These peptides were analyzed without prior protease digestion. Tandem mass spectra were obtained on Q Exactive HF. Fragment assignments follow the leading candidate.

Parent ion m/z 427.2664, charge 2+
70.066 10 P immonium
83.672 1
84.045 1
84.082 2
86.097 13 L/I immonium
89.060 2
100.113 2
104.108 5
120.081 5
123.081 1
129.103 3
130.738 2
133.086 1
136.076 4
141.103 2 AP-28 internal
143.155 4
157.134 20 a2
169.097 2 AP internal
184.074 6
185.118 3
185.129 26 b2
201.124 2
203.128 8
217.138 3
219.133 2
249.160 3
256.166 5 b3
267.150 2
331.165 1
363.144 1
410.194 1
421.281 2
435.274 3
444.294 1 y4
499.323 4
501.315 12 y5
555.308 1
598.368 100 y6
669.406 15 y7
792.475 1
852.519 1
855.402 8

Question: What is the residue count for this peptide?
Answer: Residue count: 9.

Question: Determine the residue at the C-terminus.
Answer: V, valine.

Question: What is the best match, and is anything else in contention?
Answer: ALAPGVRAV
Conf.: 99%